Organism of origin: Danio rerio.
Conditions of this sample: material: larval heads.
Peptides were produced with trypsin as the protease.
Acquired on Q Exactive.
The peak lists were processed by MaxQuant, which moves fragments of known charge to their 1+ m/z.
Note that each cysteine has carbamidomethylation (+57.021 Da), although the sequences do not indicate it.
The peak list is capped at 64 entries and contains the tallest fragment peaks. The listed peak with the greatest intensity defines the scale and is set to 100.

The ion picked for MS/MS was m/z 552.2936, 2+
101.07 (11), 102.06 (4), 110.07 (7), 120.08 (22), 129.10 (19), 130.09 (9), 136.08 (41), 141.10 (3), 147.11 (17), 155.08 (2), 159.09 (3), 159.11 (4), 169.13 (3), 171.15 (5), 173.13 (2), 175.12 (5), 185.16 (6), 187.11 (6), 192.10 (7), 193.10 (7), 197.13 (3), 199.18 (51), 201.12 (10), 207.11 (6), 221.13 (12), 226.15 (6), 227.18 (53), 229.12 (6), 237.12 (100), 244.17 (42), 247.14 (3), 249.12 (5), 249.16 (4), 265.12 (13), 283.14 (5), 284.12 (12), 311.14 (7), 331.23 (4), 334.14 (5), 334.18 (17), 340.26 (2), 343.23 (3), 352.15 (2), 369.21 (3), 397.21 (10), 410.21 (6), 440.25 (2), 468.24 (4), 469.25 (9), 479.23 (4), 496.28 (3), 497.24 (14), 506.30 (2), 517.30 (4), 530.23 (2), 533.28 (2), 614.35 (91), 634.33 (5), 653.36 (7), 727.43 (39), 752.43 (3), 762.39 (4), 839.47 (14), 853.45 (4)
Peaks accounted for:
y1 +K 147.11
y2 +P 244.17
y3 +V 343.23
y4 +Y 506.30
y5 +F 653.36
y6 +V 752.43
y7 +S 839.47
b2 +TY 265.12
b3 +S 352.15
y1-H2O 129.10
y1-NH3 130.09
y2-H2O 226.15
b3-H2O 334.14
a2 237.12
SVF internal 334.18
VFY internal 410.21
YSVF internal 497.24
Imm-F 120.08
Imm-Y 136.08
Candidates:
1) TYSVFYVPK | confident, 99%
Mods: none
Chemical formula: C55H78N10O14
Calculated monoisotopic mass: 1102.5699 Da
Error: +2.5 ppm
Matched intensity: 44%
Source protein: Filamin-A isoform X1 (flna, A0A8M3AYA1)
Protein's organism: Danio rerio
Neutral mass: 1102.573 Da
Residues whose order the peaks leave open: T1-Y2